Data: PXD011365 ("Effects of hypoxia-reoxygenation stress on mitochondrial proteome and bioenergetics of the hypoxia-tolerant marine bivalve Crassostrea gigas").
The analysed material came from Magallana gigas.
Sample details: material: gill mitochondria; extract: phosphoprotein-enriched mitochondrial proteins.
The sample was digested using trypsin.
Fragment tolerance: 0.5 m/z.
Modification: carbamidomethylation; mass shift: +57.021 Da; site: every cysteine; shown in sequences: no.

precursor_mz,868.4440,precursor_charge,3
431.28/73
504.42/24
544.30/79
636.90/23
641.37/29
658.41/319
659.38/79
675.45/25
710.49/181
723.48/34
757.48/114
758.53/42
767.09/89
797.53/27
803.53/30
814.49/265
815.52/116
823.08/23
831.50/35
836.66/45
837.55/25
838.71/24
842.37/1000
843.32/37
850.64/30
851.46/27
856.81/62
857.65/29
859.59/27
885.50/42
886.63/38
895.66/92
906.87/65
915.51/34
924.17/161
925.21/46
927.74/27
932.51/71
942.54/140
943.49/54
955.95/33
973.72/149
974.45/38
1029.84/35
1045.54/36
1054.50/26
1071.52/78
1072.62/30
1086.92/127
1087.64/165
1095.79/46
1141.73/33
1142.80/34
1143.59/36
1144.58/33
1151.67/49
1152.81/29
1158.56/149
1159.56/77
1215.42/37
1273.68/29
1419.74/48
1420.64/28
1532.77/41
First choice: NGEINFQELINFIEGAGVNLQQR 0.99
Mods: none; Calculated monoisotopic mass: 2602.3140 Da; Mass error: -1.5 ppm; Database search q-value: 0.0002; Precursor neutral mass: 2602.310 Da
Ion assignments:
431.28/73 y3
504.42/24 ?
544.30/79 y4
636.90/23 b11 2+
641.37/29 y5-NH3
658.41/319 y5
659.38/79 y5 isotope
675.45/25 b6
710.49/181 b12 2+
723.48/34 y13 2+
757.48/114 y6
758.53/42 y6 isotope
767.09/89 b13 2+
797.53/27 ?
803.53/30 b7
814.49/265 y7
815.52/116 y7 isotope
823.08/23 ?
831.50/35 b14 2+
836.66/45 y15 2+
837.55/25 ?
838.71/24 ?
842.37/1000 ?
843.32/37 ?
850.64/30 ?
851.46/27 ?
856.81/62 ?
857.65/29 ?
859.59/27 ?
885.50/42 y8
886.63/38 ?
895.66/92 b16 2+
906.87/65 ?
915.51/34 ?
924.17/161 b17 2+
925.21/46 ?
927.74/27 ?
932.51/71 b8
942.54/140 y9
943.49/54 y9 isotope
955.95/33 ?
973.72/149 b18 2+
974.45/38 ?
1029.84/35 ?
1045.54/36 b9
1054.50/26 ?
1071.52/78 y10
1072.62/30 y10 isotope
1086.92/127 b20 2+ or y19-H2O 2+
1087.64/165 ?
1095.79/46 y19 2+
1141.73/33 ?
1142.80/34 ?
1143.59/36 ?
1144.58/33 ?
1151.67/49 ?
1152.81/29 ?
1158.56/149 b10
1159.56/77 b10 isotope
1215.42/37 ?
1273.68/29 ?
1419.74/48 b12
1420.64/28 b12 isotope
1532.77/41 b13